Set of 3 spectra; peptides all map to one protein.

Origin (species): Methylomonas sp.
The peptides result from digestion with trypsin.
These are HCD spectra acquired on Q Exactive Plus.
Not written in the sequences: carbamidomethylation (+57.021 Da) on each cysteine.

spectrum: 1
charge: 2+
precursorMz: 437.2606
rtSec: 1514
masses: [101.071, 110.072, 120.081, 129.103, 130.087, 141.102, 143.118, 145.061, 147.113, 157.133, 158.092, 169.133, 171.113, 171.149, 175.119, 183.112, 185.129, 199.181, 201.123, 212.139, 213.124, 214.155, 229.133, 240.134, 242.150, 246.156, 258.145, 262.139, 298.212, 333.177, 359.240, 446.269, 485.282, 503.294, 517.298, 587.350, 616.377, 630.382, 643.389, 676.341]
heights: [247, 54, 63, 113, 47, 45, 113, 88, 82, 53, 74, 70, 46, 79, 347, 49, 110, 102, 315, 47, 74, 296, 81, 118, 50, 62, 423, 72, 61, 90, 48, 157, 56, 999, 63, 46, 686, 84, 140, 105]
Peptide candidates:
- SGLLGSLAR	high
Fragment ions: 143.12 internal-GL-CO, 145.06 b2, 157.13 internal-LA-CO, 158.09 y1-NH3, 171.11 internal-GL, 175.12 y1, 183.11 internal-SL-H2O, 185.13 internal-LA, 201.12 internal-SL, 229.13 y2-NH3, 240.13 b3-H2O, 246.16 y2, 258.15 b3, 359.24 y3, 446.27 y4, 485.28 y5-H2O, 503.29 y5, 616.38 y6

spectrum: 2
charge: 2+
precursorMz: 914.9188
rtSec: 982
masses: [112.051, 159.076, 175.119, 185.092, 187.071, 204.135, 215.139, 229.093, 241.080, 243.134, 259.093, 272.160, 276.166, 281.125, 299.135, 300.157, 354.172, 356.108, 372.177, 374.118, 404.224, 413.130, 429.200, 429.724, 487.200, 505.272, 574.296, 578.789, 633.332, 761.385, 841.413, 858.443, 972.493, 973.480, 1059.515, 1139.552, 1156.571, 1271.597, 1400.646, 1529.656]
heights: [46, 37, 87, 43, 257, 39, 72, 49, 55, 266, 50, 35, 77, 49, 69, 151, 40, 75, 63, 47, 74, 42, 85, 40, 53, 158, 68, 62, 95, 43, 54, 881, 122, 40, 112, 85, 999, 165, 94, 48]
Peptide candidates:
- GELEEDPSNPQQTQTR	high
Fragment ions: 159.08 a2, 175.12 y1, 185.09 internal-PS, 187.07 b2, 215.14 internal-EL-CO, 241.08 internal-EE-H2O, 243.13 internal-EL, 259.09 internal-EE, 272.16 a3, 276.17 y2, 281.13 internal-PSN-H2O, 299.14 internal-PSN, 300.16 b3, 356.11 internal-EED-H2O, 372.18 internal-ELE, 374.12 internal-EED, 404.22 y3, 429.20 b4, 487.20 internal-LEED, 505.27 y4, 578.79 y10^2, 633.33 y5, 761.39 y6, 841.41 y7-NH3, 858.44 y7, 972.49 y8, 1059.52 y9, 1139.55 y10-NH3, 1156.57 y10, 1271.60 y11, 1400.65 y12

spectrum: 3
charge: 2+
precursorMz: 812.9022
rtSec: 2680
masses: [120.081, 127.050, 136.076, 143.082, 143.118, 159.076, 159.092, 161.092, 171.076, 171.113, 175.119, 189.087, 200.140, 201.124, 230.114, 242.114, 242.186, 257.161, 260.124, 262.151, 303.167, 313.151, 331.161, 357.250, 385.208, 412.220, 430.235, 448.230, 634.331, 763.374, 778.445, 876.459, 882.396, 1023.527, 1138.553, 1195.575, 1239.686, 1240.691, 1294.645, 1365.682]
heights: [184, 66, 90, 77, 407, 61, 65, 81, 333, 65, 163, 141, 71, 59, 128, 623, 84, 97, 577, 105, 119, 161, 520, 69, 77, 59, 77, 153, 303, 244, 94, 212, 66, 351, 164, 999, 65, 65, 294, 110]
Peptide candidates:
- TSAAVGDFLESVWSR	high
Fragment ions: 120.08 immonium F, 143.08 internal-AA, 143.12 internal-AV-CO, 159.08 internal-SA, 159.09 immonium W, 161.09 a2, 171.08 b2-H2O, 171.11 internal-AV, 175.12 y1, 189.09 b2, 230.11 internal-SAA, 242.11 b3-H2O, 260.12 b3, 262.15 y2, 303.17 a4, 313.15 b4-H2O, 331.16 b4, 412.22 b5-H2O, 430.24 b5, 448.23 y3, 634.33 y5, 763.37 y6, 876.46 y7, 1023.53 y8, 1138.55 y9, 1195.58 y10, 1294.65 y11, 1365.68 y12

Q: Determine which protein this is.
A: Uncharacterized protein (A1356_11925, A0A291IQ91, Methylomonas koyamae).

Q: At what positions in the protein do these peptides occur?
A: TSAAVGDFLESVWSR (5-19), GELEEDPSNPQQTQTR (205-220), SGLLGSLAR (398-406).

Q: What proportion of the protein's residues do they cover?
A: Covered residues: 40/497 (8%).